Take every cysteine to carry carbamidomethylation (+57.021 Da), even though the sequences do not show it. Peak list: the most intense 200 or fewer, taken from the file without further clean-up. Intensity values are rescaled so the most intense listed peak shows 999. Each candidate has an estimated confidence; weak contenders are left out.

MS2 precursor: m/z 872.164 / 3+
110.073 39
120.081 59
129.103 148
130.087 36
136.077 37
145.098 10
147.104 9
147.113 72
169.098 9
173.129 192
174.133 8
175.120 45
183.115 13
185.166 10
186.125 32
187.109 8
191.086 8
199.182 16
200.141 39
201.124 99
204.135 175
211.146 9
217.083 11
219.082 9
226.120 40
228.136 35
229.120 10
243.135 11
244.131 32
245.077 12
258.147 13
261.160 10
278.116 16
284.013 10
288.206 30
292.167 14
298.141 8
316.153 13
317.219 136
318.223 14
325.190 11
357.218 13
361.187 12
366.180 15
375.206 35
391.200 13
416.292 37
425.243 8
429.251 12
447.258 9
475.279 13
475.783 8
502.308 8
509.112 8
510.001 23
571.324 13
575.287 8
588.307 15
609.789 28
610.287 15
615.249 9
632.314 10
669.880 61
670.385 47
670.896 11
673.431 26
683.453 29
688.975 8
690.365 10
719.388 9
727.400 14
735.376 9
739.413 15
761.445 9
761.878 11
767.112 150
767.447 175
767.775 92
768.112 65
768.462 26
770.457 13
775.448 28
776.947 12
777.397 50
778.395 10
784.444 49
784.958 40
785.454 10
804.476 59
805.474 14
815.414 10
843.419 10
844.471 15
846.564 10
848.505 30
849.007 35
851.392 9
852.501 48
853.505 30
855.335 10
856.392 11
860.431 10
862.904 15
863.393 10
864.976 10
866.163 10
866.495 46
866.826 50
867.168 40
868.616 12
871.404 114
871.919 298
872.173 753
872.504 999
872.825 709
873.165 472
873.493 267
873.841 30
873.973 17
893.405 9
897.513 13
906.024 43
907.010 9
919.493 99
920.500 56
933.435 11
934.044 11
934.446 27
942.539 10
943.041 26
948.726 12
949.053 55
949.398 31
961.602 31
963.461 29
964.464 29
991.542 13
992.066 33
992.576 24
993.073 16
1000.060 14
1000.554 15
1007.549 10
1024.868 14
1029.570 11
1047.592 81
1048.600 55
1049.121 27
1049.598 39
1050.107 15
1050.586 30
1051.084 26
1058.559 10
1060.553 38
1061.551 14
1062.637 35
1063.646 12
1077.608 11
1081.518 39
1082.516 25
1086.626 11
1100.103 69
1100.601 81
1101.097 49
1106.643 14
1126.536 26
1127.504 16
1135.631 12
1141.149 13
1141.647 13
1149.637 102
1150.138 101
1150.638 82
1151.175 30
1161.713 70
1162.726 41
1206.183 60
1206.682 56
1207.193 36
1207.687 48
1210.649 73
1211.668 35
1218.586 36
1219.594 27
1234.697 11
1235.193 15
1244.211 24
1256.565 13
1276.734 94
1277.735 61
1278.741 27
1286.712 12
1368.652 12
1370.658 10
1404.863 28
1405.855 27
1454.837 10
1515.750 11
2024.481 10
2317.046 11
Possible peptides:
1. SIDGPIRLPIVDKYKDMGTVVLGK: 99%
Mods: none
Molecular formula: C118H200N30O34S
Monoisotopic mass: 2613.4564 Da
Share of listed intensity explained: 40%
Protein match: Eukaryotic peptide chain release factor GTP-binding subunit ERF3B (GSPT2, Q8IYD1)
Position in protein: 426-449
Measured neutral mass: 2613.470 Da
Annotation: y1-H2O at 129.103; y1-NH3 at 130.087; Y immonium at 136.077; y1 at 147.113; a2 at 173.129; a2 13C at 174.133; b2-H2O at 183.115; y2-H2O at 186.125; y2-NH3 at 187.109; b2 at 201.124; y2 at 204.135; int(PI) at 211.146; int(ID) at 229.120; int(DK) at 244.131; int(GTV) at 258.147; int(KY) at 292.167; b3-H2O at 298.141; b3 at 316.153; y3 at 317.219; y3 13C at 318.223; int(GTVV) at 357.218; y4 at 416.292; int(PIVD) at 425.243; b9 2+ at 475.279; b9 2+ 13C at 475.783; y12 2+ at 669.880; y12 2+ 13C at 670.385; y7 at 673.431; y13 2+ at 727.400; b7 at 739.413; y21 3+ at 767.112; y21 3+ 13C at 767.447; y21 3+ 13C2 at 767.775; y21 3+ 13C3 at 768.112; b14-H2O 2+ at 775.448; b14 2+ at 784.444; y8 at 804.476; y8 13C at 805.474; b15 2+ at 848.505; b15 2+ 13C at 849.007; b8 at 852.501; b8 13C at 853.505; precursor-H2O 3+ at 866.163; precursor-NH3 3+ at 866.495; precursor-NH3 3+ 13C at 866.826; precursor-NH3 3+ 13C2 at 867.168; b16-NH3 2+ at 897.513; b16 2+ at 906.024; y9 at 919.493; y9 13C at 920.500; b18-NH3 2+ at 991.542; b18 2+ at 1000.060; b18 2+ 13C at 1000.554; y10-H2O at 1029.570; y10 at 1047.592; y10 13C at 1048.600; y10 13C2 at 1049.598; b19 2+ at 1050.586; b19 2+ 13C at 1051.084; b10 at 1062.637; b10 13C at 1063.646; b20 2+ at 1100.103; b20 2+ 13C at 1100.601; b20 2+ 13C2 at 1101.097; y21-H2O 2+ at 1141.149; y21-H2O 2+ 13C at 1141.647; b21 2+ at 1149.637; b21 2+ 13C at 1150.138; b21 2+ 13C2 at 1150.638; b11 at 1161.713; b22 2+ at 1206.183; b22 2+ 13C at 1206.682; b22 2+ 13C2 at 1207.193; b22 2+ 13C3 at 1207.687; y11 at 1210.649; b23 2+ at 1234.697; b23 2+ 13C at 1235.193; b12 at 1276.734; b12 13C at 1277.735; b12 13C2 at 1278.741

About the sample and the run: Biological source: Homo sapiens. The digestion used trypsin. The technique used to fragment the peptides was HCD.